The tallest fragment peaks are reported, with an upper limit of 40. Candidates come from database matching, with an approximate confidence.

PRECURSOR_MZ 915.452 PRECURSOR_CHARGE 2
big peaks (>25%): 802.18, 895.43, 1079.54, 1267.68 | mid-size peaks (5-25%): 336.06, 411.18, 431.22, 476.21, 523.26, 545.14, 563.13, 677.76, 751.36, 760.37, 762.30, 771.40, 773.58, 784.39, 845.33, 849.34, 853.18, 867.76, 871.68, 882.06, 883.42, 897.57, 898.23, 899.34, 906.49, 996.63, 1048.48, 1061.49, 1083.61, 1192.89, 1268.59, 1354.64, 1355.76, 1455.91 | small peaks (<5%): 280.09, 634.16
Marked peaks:
523.26: y2 +FK[TMT6plex]
751.36: y4 +PM
895.43: y6 +GS
996.63: y7 +T
1083.61: y8 +S
1267.68: y10 +PS
634.16: y10++
1354.64: y11 +S
677.76: y11++
1455.91: y12 +T
802.18: y13++ +M[Oxidation]
476.21: b4
563.13: b5 +S
1079.54: b11
545.14: b5-H2O
1061.49: b11-H2O
906.49: parent-H2O++
1268.59: y10 isotope
1355.76: y11 isotope
What it could be: {"VQM[Oxidation]TSPSSTGSPMFK[TMT6plex]": "99%"}
Calculated monoisotopic mass: 1828.8902 Da; Explained intensity: 63%; Bond coverage: 9 of 14; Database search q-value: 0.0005; Precursor neutral mass: 1828.889 Da; Order not fixed by the main ion series: V1-Q2, P6-S7, G10-S11, P12-M13, F14-K15

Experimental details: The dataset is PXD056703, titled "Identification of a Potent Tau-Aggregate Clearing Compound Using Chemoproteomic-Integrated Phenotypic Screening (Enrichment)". This sample is of Homo sapiens origin. Experimental condition: strain: SH-SY5Y; material: cell lysate; extract: streptavidin enrichment of probe-labelled proteins. Enzyme used for proteolysis: trypsin. Mass spectrometer: Orbitrap Fusion Lumos. Fragmentation method: CID. Fragment tolerance: 0.5 m/z.